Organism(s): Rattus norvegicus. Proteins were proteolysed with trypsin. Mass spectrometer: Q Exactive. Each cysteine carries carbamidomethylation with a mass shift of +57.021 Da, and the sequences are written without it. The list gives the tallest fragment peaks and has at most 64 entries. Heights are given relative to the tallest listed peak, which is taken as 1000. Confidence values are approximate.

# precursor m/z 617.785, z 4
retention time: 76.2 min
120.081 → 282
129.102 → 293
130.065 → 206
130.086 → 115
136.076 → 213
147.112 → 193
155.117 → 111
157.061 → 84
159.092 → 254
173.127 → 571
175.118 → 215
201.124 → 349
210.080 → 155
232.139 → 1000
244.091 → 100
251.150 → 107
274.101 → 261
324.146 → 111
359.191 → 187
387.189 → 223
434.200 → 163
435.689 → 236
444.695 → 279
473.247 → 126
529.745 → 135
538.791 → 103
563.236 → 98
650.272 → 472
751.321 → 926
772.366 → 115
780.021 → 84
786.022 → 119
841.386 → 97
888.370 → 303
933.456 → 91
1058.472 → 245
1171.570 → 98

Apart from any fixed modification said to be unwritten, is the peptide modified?
The answer is no.

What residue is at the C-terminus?
The residue is arginine (R).

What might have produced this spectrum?
#1 LSSDQEQHWWIGLHTSESDGR (very strong, 99%)

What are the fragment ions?
- 175.12: y1
- 232.14: y2
- 434.20: y4
- 563.24: y5
- 650.27: y6
- 751.32: y7
- 888.37: y8
- 444.70: y8(2+)
- 1058.47: y10
- 529.75: y10(2+)
- 1171.57: y11
- 772.37: y13(2+)
- 201.12: b2
- 435.69: y8-18(2+)
- 173.13: a2
- 244.09: internal DQ
- 251.15: internal LH
- 324.15: internal HW
- 159.09: Imm-W

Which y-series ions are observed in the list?
y1, y2, y4, y5, y6, y7, y8, y10, y11 and y13.